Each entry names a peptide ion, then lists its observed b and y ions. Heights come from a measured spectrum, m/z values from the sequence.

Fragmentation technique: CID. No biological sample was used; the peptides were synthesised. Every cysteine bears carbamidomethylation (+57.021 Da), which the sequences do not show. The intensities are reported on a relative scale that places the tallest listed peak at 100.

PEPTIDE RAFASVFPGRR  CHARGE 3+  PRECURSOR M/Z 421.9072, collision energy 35
175.119: 31 y1
228.146: 1 b2
243.151: 72 y4++
267.145: 2 b5++
316.685: 41 y5++
331.220: 2 y2
366.219: 6 y6++
375.214: 5 b3
388.242: 17 y3
390.214: 6 b7++
409.735: 6 y7++
445.254: 4 y8++
446.251: 6 b4
467.251: 8 b9++
485.294: 91 y4
518.788: 12 y9++
533.283: 30 b5
545.301: 31 b10++
554.307: 37 y10++
632.352: 100 b6
731.431: 3 y6
779.420: 23 b7

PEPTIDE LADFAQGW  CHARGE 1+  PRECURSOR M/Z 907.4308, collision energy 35
300.155: 4 b3
390.177: 20 y3
447.224: 9 b4
461.214: 14 y4
518.261: 27 b5
608.283: 13 y5
646.320: 100 b6
703.341: 74 b7
723.310: 15 y6
794.347: 1 y7

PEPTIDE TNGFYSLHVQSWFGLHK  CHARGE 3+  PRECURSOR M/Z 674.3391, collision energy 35
216.098: 3 b2
273.119: 2 b3
420.188: 2 b4
454.277: 2 y4
501.761: 2 y8++
551.296: 2 y9++
583.251: 1 b5
601.346: 2 y5
617.796: 1 b11++
619.825: 8 y10++
710.836: 2 b12++
719.883: 28 y12++
787.425: 2 y6
801.415: 87 y13++
874.949: 20 y14++
903.460: 100 y15++
937.952: 2 b16++
960.481: 3 y16++
1002.516: 3 y8
1101.584: 2 y9

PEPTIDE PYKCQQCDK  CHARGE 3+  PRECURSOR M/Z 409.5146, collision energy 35
147.113: 3 y1
211.589: 1 y3++
261.123: 8 b2
262.140: 2 y2
275.128: 1 b4++
339.157: 3 b5++
389.218: 13 b3
403.187: 40 b6++
419.663: 14 y6++
483.202: 50 b7++
540.716: 6 b8++
549.249: 13 b4
550.229: 13 y4
565.242: 100 y8++
677.308: 1 b5
838.318: 2 y6

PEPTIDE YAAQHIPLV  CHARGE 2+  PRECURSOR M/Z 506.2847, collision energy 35
231.170: 3 y2
235.108: 6 b2
286.135: 1 b5++
289.687: 1 y5++
328.223: 16 y3
342.677: 1 b6++
389.235: 85 y7++
391.203: 13 b7++
424.753: 1 y8++
434.203: 49 b4
441.307: 7 y4
447.745: 100 b8++
571.262: 4 b5
578.366: 2 y5
684.346: 28 b6
706.425: 3 y6
777.462: 13 y7
781.399: 9 b7
848.499: 2 y8
894.483: 19 b8

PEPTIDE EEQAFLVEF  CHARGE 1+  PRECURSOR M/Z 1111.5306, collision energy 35
387.151: 2 b3
458.188: 5 b4
605.257: 9 b5
654.350: 4 y5
718.341: 33 b6
725.387: 2 y6
817.409: 99 b7
853.445: 8 y7
946.452: 100 b8

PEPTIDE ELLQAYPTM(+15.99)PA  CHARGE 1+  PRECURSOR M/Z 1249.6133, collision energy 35
532.244: 50 y5
695.307: 16 y6
718.377: 8 b6
766.344: 5 y7
815.430: 1 b7
894.403: 2 y8
916.477: 2 b8
1007.487: 4 y9
1063.513: 100 b9
1160.566: 3 b10

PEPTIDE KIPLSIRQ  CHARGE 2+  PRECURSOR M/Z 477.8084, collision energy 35
242.186: 14 b2
357.219: 30 y6++
404.774: 2 b7++
413.761: 21 y7++
416.262: 1 y3
503.294: 6 y4
616.378: 4 y5
652.439: 1 b6
713.430: 100 y6
808.540: 1 b7
826.515: 8 y7

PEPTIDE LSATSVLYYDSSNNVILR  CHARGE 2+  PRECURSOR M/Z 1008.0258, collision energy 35
401.287: 11 y3
500.355: 4 y4
559.309: 11 b6
614.398: 4 y5
672.393: 11 b7
728.441: 11 y6
815.473: 39 y7
835.456: 14 b8
872.449: 7 y15++
902.505: 46 y8
907.968: 4 y16++
998.519: 61 b9
1017.532: 46 y9
1113.546: 11 b10
1180.596: 100 y10
1200.578: 11 b11
1343.659: 75 y11
1456.743: 61 y12
1555.812: 7 y13
1614.765: 21 b15
1642.844: 7 y14
1727.849: 7 b16
1840.933: 7 b17

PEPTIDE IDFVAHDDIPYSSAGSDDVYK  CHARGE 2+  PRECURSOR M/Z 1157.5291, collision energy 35
409.245: 2 y3
524.271: 6 y4
639.298: 2 y5
683.351: 7 b6
726.330: 2 y6
783.352: 7 y7
798.378: 13 b7
854.389: 5 y8
884.887: 6 y16++
895.897: 2 b17++
913.405: 30 b8
920.405: 9 y17++
941.421: 8 y9
969.939: 2 y18++
1002.945: 1 b19++
1026.489: 68 b9
1028.453: 13 y10
1043.474: 38 y19++
1084.476: 2 b20++
1100.987: 1 y20++
1123.542: 1 b10
1191.516: 3 y11
1286.605: 7 b11
1288.569: 100 y12
1373.637: 3 b12
1401.653: 20 y13
1460.669: 2 b13
1516.680: 13 y14
1531.706: 4 b14
1588.728: 2 b15
1631.707: 17 y15
1675.760: 1 b16
1768.766: 10 y16
1790.787: 6 b17
1839.803: 6 y17
1905.814: 5 b18